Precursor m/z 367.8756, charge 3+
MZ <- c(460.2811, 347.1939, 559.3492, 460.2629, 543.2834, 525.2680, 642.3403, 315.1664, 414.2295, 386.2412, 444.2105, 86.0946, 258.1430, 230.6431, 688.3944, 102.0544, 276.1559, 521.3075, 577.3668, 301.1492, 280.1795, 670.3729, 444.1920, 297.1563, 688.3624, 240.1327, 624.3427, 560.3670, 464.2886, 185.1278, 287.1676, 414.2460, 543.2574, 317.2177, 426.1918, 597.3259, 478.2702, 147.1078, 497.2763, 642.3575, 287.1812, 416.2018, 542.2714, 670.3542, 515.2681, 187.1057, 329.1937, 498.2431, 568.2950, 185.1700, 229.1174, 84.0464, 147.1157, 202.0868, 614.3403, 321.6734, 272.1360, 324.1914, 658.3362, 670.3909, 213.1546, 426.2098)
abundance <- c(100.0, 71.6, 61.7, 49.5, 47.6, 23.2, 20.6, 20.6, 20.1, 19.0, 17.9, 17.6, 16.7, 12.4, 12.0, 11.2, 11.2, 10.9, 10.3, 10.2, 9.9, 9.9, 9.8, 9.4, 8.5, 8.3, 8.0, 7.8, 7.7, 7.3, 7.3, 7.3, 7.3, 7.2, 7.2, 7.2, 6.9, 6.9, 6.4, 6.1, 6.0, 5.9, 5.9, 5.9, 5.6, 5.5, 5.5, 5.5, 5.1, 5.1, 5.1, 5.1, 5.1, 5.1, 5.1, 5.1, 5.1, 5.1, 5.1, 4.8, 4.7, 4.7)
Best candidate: VSGGLEVLAEK (prob. 99%)
Modified residues: none
Monoisotopic mass: 1100.6077 Da
Matched intensity: 63%
Cleavages seen: 8 of 10
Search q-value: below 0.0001
Precursor neutral mass: 1100.605 Da
Order not shown by the fragments: V1-S2
Interpreted peaks:
- imm. L/I, 86.0946
- imm. E, 102.0544
- y_1, 147.1157
- internal LA, 185.1278
- b_2, 187.1057
- internal EV, 229.1174
- y_4++, 230.6431
- y_2-H2O, 258.1430
- y_2, 276.1559
- y_5++, 280.1795
- b_4, 301.1492
- internal SGGL, 315.1664
- y_3, 347.1939
- a_5, 386.2412
- b_5, 414.2295
- y_4, 460.2811
- b_6-H2O, 525.2680
- b_6, 543.2834
- y_5, 559.3492
- b_7-H2O, 624.3427
- b_7, 642.3403
- y_6-H2O, 670.3729
- y_6, 688.3944

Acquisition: Source species: Homo sapiens. Sample details: material: induced pluripotent stem cells; strain: 32R1-P32. Digestion protease: trypsin. The mass spectrometer used for acquisition was TripleTOF 5600.